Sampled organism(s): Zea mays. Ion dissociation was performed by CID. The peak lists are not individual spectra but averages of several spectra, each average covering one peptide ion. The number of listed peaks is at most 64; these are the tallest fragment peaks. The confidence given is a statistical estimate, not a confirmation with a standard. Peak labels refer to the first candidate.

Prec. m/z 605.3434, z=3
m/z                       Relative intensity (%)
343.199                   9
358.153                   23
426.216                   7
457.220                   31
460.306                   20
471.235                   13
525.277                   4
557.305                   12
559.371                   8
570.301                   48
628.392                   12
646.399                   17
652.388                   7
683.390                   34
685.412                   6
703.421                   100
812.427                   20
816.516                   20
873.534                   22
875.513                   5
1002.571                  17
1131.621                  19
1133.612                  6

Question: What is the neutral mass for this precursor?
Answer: From (m/z − 1.00728) × 3 we get 1813.008 Da.

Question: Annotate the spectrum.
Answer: 460.31 -> y_4; 559.37 -> y_5; 646.40 -> y_6; 703.42 -> y_7; 816.52 -> y_8; 873.53 -> y_9; 1002.57 -> y_10; 1131.62 -> y_11; 358.15 -> b_3; 457.22 -> b_4; 570.30 -> b_5; 683.39 -> b_6; 812.43 -> b_7; 628.39 -> y_6-H2O; 685.41 -> y_7-H2O; 343.20 -> y_7-H2O²⁺; 557.31 -> y_11-H2O²⁺

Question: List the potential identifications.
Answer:
1) DLEVLIEEGIGSVVLTK | 99%

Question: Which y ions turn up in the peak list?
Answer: y4, y5, y6, y7, y8, y9, y10 and y11.

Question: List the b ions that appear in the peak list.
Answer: b3, b4, b5, b6 and b7.

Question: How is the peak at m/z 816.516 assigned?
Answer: The ion observed at m/z 816.516 is y_8. It represents the last 8 residues (IGSVVLTK), charge 1+.